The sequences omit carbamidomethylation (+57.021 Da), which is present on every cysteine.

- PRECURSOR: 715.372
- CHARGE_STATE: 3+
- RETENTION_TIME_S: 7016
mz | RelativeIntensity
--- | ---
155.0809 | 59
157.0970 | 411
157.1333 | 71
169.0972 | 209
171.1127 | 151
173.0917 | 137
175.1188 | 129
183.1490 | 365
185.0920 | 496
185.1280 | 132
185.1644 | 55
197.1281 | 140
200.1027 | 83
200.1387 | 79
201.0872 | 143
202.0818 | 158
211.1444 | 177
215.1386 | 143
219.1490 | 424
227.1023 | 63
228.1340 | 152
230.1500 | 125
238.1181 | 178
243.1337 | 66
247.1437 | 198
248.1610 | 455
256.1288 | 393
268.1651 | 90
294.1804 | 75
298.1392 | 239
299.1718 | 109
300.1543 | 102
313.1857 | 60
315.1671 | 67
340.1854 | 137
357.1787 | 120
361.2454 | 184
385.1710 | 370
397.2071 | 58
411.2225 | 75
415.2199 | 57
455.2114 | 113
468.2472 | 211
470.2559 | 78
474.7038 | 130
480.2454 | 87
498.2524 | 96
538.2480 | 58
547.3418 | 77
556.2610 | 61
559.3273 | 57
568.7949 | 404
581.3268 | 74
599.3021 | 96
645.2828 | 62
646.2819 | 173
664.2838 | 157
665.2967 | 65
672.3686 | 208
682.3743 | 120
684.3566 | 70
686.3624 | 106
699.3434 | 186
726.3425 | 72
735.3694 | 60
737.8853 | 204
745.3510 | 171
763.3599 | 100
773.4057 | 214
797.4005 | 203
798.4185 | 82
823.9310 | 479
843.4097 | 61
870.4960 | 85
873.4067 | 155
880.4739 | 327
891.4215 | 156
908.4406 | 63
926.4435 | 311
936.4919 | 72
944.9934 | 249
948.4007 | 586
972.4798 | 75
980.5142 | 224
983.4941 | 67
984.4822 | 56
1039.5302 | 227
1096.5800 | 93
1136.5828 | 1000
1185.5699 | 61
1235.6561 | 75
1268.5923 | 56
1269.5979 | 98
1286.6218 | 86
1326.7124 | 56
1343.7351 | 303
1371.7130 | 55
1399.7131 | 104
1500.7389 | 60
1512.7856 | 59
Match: SPAELTAMPEDRWLSVITK
Assignment confidence: 99%
Mods: none; Molecular formula: C95H154N24O30S; Theoretical neutral mass: 2143.0983 Da; Intensity explained: 38%; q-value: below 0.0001; Protein's organism: Ruegeria pomeroyi
Assignments: 157.0970 a2; 185.0920 b2; 228.1340 a3; 230.1500 y2-18; 238.1181 b3-18; 248.1610 y2; 256.1288 b3; 298.1392 internal-PAE; 357.1787 a4; 361.2454 y3; 385.1710 b4; 411.2225 internal-PAEL; 415.2199 internal-AELT; 480.2454 b5-18; 498.2524 b5; 547.3418 y5; 559.3273 y9^2; 599.3021 b6; 672.3686 y11^2; 686.3624 y18^3; 737.8853 y12^2; 773.4057 y13^2; 823.9310 y14^2; 880.4739 y15^2; 944.9934 y16^2; 980.5142 y17^2; 1326.7124 y11-17; 1343.7351 y11

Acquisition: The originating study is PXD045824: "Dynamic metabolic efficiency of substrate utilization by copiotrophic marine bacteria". Organisms in this study: Alteromonas macleodii and Ruegeria pomeroyi DSS-3. Experimental condition: strain: DSS-3; material: cells; medium: acetate. Peptides were produced with trypsin as the protease. Recorded on Orbitrap Fusion.